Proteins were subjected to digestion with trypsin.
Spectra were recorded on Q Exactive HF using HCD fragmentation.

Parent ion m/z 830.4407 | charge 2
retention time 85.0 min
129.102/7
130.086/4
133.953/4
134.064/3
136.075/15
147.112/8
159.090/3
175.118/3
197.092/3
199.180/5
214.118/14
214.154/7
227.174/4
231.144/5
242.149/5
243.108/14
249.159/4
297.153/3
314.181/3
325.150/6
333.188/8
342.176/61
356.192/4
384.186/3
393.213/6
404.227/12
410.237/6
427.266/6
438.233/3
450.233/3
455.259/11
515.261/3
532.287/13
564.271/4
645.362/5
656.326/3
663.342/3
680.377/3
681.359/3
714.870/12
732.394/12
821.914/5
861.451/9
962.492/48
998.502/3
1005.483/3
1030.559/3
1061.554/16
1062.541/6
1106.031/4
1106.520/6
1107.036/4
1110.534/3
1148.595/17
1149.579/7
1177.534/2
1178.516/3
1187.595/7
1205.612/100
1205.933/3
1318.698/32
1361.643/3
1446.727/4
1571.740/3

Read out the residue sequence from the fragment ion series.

The precursor is at m/z 830.4407, its charge is 2+, and its neutral mass is 1658.867 Da.

y series (read from the C-terminus; start 19.018, water plus a proton):
y1 147.112: +128.094 = K
y2 333.188: +186.076 = W
y3 404.227: +71.039 = A
y4 532.287: +128.060 = Q
y5 645.362: +113.075 = L/I
y6 732.394: +87.032 = S
y7 861.451: +129.057 = E
y8 962.492: +101.041 = T
y9 1061.554: +99.062 = V
y10 1148.595: +87.041 = S
y11 1205.612: +57.017 = G
y12 1318.698: +113.086 = L/I
Last y -> MH+ (whole peptide): 341.18 = an unassigned stretch

The b ions, taken from the N-terminus, build up from a proton (1.007):
b2 214.118: +213.111 = possibly G + R, or N + V
b3 342.176: +128.058 = Q
b4 455.259: +113.083 = L/I

Sequence with mass gaps: [213.111]QLGSVTESLQAWK. Mass does not tell L from I, so L stands for either.

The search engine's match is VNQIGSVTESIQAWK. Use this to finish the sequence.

Gap 213.111 -> VN (213.111)
Total: 1658.863 Da calculated, 1658.867 Da from the precursor.

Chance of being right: 0.99
Peak assignments: [(147.11, "y1"), (333.19, "y2"), (404.23, "y3"), (532.29, "y4"), (645.36, "y5"), (732.39, "y6"), (861.45, "y7"), (962.49, "y8"), (1061.55, "y9"), (1148.60, "y10"), (1205.61, "y11"), (1318.70, "y12"), (214.12, "b2"), (342.18, "b3"), (455.26, "b4"), (129.10, "y1-H2O"), (130.09, "y1-NH3"), (515.26, "y4-NH3"), (1187.60, "y11-H2O"), (714.87, "y13-H2O++"), (197.09, "b2-NH3"), (325.15, "b3-NH3"), (438.23, "b4-NH3"), (680.38, "b7-H2O"), (681.36, "b7-NH3"), (314.18, "a3"), (427.27, "a4"), (821.91, "parent-NH3++"), (214.15, "int QI-CO"), (242.15, "int QI"), (243.11, "int NQ"), (356.19, "int NQI"), (159.09, "imm W")]